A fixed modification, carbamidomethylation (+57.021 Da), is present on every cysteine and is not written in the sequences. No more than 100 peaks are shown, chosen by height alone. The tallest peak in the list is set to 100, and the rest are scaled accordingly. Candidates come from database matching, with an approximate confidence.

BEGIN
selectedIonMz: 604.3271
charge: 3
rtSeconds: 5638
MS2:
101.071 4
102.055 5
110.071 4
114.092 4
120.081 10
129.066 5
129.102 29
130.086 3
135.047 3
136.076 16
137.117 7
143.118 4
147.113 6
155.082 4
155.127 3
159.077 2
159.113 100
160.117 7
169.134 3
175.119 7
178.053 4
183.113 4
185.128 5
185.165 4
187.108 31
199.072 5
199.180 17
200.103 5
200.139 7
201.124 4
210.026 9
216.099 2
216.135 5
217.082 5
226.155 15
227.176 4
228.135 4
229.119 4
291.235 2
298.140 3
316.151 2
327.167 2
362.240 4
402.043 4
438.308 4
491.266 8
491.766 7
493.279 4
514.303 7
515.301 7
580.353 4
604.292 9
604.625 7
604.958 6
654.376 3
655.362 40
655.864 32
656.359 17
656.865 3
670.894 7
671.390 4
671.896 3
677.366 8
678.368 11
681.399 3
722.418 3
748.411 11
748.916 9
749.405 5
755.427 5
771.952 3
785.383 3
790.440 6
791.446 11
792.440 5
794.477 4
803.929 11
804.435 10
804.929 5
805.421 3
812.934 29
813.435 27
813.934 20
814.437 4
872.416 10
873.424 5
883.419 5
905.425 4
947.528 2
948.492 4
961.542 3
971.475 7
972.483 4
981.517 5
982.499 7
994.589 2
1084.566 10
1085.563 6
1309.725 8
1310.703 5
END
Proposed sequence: SVESVPKLVSEYMSKK (very high)
Chemical formula: C80H135N19O26S | Monoisotopic mass: 1809.9546 Da | Matched intensity: 60% | Bond coverage: 10 of 15 | Protein's organism: Homo sapiens | Precursor neutral mass: 1809.959 Da
Fragment ions: [(147.113, "y1"), (362.240, "y3"), (493.279, "y4"), (785.383, "y6"), (872.416, "y7"), (971.475, "y8"), (1084.566, "y9"), (1309.725, "y11"), (655.362, "y11^2"), (748.411, "y13^2"), (812.934, "y14^2"), (187.108, "b2"), (316.151, "b3"), (129.102, "y1-18"), (130.086, "y1-17"), (803.929, "y14-18^2"), (298.140, "b3-18"), (159.113, "a2"), (199.072, "internal ES-18"), (201.124, "internal VE-28"), (216.135, "internal SK"), (217.082, "internal ES"), (226.155, "internal PK"), (229.119, "internal VE"), (438.308, "internal VPKL"), (102.055, "E immonium"), (136.076, "Y immonium"), (160.117, "a2 13C"), (655.864, "y11^2 13C"), (748.916, "y13^2 13C"), (804.435, "y14-18^2 13C"), (813.435, "y14^2 13C"), (813.934, "y14^2 13C2"), (814.437, "y14^2 13C3"), (873.424, "y7 13C"), (972.483, "y8 13C"), (1085.563, "y9 13C")]

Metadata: This one is from Homo sapiens. UPS1 standard protein mixture spiked at 100, 300 or 600 fmol; shotgun LC-MS/MS on a Q Exactive. Conditions of this sample: material: UPS1 protein standard spike-in; dose: 600 fmol UPS1; method: Q Exactive shotgun LC-MS/MS. enzyme=trypsin. The peptide ions were fragmented by HCD.